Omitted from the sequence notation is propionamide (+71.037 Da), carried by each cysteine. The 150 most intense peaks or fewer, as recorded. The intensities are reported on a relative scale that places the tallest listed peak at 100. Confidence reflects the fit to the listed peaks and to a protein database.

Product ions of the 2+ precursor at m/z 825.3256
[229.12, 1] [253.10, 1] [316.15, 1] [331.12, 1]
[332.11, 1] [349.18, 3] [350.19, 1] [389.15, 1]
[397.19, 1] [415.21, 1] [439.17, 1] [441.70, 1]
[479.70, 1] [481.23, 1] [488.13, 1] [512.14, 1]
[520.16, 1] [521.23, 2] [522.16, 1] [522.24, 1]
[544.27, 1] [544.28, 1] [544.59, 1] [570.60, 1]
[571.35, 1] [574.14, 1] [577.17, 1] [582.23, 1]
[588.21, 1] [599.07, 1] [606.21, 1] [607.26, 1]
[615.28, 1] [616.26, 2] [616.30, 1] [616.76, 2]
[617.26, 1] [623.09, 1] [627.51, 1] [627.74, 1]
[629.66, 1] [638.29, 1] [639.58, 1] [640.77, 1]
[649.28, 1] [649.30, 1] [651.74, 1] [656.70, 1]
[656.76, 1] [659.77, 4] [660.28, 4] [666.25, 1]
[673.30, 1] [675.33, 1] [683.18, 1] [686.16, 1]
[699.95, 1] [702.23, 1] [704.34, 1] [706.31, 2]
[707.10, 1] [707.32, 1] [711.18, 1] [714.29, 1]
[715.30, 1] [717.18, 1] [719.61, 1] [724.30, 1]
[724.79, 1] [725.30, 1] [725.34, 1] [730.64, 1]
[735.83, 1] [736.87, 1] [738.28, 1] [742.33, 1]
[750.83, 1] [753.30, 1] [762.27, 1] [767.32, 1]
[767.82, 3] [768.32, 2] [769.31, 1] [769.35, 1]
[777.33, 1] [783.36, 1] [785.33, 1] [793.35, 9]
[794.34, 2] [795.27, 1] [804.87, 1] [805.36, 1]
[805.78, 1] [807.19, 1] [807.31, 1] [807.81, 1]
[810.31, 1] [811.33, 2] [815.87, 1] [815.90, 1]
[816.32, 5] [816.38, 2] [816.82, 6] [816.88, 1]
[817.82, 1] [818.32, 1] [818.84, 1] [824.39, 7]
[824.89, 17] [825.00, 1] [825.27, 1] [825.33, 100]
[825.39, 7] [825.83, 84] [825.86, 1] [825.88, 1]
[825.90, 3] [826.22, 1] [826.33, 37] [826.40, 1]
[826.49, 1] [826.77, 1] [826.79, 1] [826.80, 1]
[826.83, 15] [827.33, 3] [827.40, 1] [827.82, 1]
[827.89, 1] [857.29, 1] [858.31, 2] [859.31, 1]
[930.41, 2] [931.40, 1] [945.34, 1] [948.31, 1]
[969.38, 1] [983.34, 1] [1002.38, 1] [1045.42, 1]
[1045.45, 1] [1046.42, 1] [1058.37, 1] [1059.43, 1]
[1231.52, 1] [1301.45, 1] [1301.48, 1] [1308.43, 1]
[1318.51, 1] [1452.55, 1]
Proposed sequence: DSESWDHSGGAGDSSR
Probability correct: 99%
Chemical formula: C64H92N22O30
Calculated mass: 1648.6350 Da
Mass error: +1.0 ppm
Share of listed intensity explained: 60%
Bonds covered: 13 of 15
Source protein: Rabphilin-3A (RPH3A, Q9Y2J0)
Taxon: Homo sapiens
Neutral mass: 1648.637 Da
Order taken from the database: G12-D13
Peaks accounted for:
ion	m/z
parent 2+	825.33
parent 2+ isotope	825.83
y9	793.35
parent-NH3 2+	816.82
parent-H2O 2+	816.32
y13 2+ isotope	660.28
y13 2+	659.77
y15 2+	767.82
y3	349.18
y10	930.41
y15 2+ isotope	768.32
y8	706.31
y9 isotope	794.34
y12 2+ isotope	616.76
y12 2+	616.26
y5	521.23
y14 2+ isotope	724.79
y11	1045.42
y10 isotope	931.40
y7	649.28
y14 2+	724.30
WDH internal	439.17
b3	332.11
y14 2+ 2nd isotope	725.30
b6-H2O	702.23
y12	1231.52
b15 2+	738.28
y3 isotope	350.19
b9-H2O	983.34
y5 isotope	522.24
y12 2+ 2nd isotope	617.26
y11 isotope	1046.42
b13	1301.48
y12-H2O 2+	607.26
b10	1058.37
b7	857.29
y14-H2O 2+	715.30

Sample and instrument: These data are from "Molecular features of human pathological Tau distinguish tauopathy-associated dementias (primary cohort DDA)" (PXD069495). Taxonomy: Homo sapiens. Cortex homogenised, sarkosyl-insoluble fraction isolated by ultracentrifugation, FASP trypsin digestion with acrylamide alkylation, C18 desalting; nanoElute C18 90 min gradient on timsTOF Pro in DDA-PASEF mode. Experimental condition: material: cerebral cortex; clinical group: chronic traumatic encephalopathy; extract: sarkosyl-insoluble fraction. Protease: trypsin. Run on timsTOF Pro.